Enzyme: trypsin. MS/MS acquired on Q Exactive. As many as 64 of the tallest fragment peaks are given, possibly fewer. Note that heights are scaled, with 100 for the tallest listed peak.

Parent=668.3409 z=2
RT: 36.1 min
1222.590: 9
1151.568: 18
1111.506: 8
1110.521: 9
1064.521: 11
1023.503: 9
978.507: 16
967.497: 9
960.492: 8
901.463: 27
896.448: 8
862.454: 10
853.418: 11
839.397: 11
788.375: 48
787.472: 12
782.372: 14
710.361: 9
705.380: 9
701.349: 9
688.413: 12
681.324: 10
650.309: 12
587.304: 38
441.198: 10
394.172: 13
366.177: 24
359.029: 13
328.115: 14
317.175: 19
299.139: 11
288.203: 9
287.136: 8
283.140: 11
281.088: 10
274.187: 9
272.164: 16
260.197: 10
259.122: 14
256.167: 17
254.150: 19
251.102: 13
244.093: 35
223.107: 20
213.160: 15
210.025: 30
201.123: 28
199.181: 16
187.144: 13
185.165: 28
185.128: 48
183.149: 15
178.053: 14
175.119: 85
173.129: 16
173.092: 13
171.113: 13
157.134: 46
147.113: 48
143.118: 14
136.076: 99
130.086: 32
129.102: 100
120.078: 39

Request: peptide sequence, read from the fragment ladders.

The 2+ precursor ion, m/z 668.3409, has neutral mass 1334.667 Da.

y series (read from the C-terminus; start 19.018, water plus a proton):
y1 147.113: +128.095 = K
y2 260.197: +113.084 = L/I
y? 587.304: +327.107 = a stretch that the mass alone does not identify
y? 701.349: +114.045 = N
y? 788.375: +87.026 = S
y? 901.463: +113.088 = L/I
y? 1064.521: +163.058 = Y
y? 1151.568: +87.047 = S
y? 1222.590: +71.022 = A
From the last y ion to the intact peptide (MH+): 113.08 = L/I

b ladder, read from the N-terminal end, beginning with a proton (1.007):
b2 185.128: +184.121 = a gap (could be A + L/I, in either order)
b3 272.164: +87.036 = S

That gives LASYLSN[gap 327.107]LK; these steps do not settle the rest. I and L are not distinguished.

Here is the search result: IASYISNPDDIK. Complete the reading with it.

- PDD: calculated 327.107, observed 327.107
Its calculated mass is 1334.672 Da, and the precursor gives 1334.667.

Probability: 99%
Explained peaks: 147.113 = y1, 260.197 = y2, 587.304 = y5, 701.349 = y6, 788.375 = y7, 901.463 = y8, 1064.521 = y9, 1151.568 = y10, 1222.590 = y11, 185.128 = b2, 272.164 = b3, 129.102 = y1-H2O, 130.086 = y1-NH3, 254.150 = b3-H2O, 157.134 = a2, 328.115 = internal PDD, 441.198 = internal PDDI, 136.076 = immonium Y